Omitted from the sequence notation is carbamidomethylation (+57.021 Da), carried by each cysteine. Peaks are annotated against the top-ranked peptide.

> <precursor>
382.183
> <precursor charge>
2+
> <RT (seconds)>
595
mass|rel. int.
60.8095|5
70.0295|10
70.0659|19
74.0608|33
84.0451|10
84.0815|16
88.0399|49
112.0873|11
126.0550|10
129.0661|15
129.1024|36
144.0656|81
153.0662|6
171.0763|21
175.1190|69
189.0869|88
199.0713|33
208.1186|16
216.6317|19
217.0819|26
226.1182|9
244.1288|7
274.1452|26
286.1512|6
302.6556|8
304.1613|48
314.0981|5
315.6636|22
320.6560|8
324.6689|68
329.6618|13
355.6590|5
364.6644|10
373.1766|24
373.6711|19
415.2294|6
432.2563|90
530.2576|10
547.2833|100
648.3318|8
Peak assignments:
- 175.1190: y1 +R
- 304.1613: y2 +E
- 547.2833: y5 +ATA
- 274.1452: y5^2+
- 648.3318: y6 +T
- 324.6689: y6^2+
- 217.0819: b2 +DT
- 286.1512: y2-18
- 530.2576: y5-17
- 315.6636: y6-18^2+
- 199.0713: b2-18
- 88.0399: a1
- 189.0869: a2
- 373.1766: prec-18^2+
- 373.6711: prec-17^2+
- 226.1182: internal ATA-18
- 244.1288: internal ATA
- 74.0608: imm T
- 84.0451: imm E-18
- 112.0873: imm R-17
ID: DTATAER
How sure: 80%
Neutral mass: 762.351 Da

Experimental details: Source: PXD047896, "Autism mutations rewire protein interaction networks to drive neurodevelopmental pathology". The sample material stems from Homo sapiens. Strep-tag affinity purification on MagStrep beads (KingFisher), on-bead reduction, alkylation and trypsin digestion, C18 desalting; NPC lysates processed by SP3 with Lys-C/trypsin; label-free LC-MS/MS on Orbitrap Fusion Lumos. Conditions of this sample: method: Orbitrap Fusion Lumos, label-free. Proteins were digested with trypsin. The method of fragmentation was HCD.